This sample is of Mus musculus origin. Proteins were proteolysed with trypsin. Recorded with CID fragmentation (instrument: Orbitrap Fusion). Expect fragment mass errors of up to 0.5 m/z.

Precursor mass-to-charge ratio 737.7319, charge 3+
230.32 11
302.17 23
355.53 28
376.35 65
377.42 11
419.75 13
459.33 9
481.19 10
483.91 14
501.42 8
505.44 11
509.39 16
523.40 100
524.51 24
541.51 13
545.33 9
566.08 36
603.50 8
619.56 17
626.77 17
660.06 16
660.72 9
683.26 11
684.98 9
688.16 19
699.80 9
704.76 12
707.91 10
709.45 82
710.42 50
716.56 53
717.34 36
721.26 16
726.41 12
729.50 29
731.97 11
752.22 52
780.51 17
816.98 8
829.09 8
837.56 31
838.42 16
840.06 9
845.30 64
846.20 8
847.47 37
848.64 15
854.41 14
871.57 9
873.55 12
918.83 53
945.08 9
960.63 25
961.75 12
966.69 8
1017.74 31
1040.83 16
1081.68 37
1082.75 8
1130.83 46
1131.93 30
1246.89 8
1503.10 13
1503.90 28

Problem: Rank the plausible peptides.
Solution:
  (+229.16)-IIYNNLGIDEGAWM(+15.99)K(+229.16): 99%

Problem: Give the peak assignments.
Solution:
| m/z | ion |
|---|---|
| 376.35 | y1 |
| 523.40 | y2 |
| 709.45 | y3 |
| 355.53 | y3++ |
| 780.51 | y4 |
| 837.56 | y5 |
| 966.69 | y6 |
| 483.91 | y6++ |
| 1081.68 | y7 |
| 541.51 | y7++ |
| 626.77 | y9++ |
| 683.26 | y10++ |
| 619.56 | b3 |
| 847.47 | b5 |
| 960.63 | b6 |
| 1017.74 | b7 |
| 509.39 | b7++ |
| 1130.83 | b8 |
| 566.08 | b8++ |
| 688.16 | b10++ |
| 716.56 | b11++ |
| 752.22 | b12++ |
| 845.30 | b13++ |
| 918.83 | b14++ |
| 505.44 | y2-H2O |
| 731.97 | prec-H2O+++ |
| 377.42 | y1 13C |
| 524.51 | y2 13C |
| 838.42 | y5 13C |
| 848.64 | b5 13C |
| 961.75 | b6 13C |
| 1082.75 | y7 13C |
| 1131.93 | b8 13C |

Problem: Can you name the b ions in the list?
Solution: b3, b5, b6, b7, b8, b10, b11, b12, b13 and b14.

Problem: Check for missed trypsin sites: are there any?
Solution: No missed sites.

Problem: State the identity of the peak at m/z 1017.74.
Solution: It is b7 at m/z 1017.74: the first 7 residues (IIYNNLG), charge 1+.